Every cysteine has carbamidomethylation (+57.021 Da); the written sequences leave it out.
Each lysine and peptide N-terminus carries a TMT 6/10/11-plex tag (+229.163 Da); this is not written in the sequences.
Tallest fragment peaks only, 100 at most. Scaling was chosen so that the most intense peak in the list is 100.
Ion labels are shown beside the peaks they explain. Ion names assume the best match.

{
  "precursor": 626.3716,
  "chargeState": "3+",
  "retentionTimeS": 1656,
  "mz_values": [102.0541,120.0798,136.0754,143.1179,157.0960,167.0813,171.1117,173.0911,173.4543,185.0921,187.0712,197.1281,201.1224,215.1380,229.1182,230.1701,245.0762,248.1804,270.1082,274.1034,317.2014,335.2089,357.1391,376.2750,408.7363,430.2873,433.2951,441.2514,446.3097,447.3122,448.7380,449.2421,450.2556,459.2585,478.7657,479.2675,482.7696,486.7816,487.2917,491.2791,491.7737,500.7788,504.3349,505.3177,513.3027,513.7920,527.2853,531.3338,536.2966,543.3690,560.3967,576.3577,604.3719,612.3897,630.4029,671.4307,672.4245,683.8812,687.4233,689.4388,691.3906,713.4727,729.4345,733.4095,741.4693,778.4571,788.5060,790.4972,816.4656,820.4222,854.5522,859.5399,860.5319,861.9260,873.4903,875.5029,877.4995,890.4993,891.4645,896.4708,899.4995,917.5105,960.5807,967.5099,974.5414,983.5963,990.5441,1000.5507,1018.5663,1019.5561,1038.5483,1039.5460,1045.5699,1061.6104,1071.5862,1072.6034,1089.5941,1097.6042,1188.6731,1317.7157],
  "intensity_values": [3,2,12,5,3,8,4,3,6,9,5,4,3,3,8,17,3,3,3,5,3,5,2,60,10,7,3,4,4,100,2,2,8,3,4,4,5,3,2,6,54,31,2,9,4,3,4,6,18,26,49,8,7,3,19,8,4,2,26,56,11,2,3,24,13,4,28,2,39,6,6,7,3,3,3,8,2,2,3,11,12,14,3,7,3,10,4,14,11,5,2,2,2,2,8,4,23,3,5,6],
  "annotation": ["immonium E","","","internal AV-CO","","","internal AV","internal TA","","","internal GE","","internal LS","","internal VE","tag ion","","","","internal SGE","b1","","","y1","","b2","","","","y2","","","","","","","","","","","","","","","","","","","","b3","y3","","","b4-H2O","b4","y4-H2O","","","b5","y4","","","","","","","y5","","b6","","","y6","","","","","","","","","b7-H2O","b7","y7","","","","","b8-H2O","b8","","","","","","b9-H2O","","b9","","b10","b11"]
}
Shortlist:
1. SLLSGETTAVEIAK	99%
PTMs: only the fixed ones; Elemental formula: C77[13C]8H147N17[15N]2O27; Theoretical neutral mass: 1876.0923 Da; Precursor error: +0.4 ppm; Explained intensity: 58%; Backbone bonds with an ion: 13 of 13; Residues the ladder does not order: none

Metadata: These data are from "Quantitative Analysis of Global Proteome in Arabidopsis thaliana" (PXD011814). The sample material stems from Arabidopsis thaliana. Sample details: material: seedling. The peptides result from digestion with trypsin. Peptides were fragmented with HCD and the spectra were recorded on Q Exactive.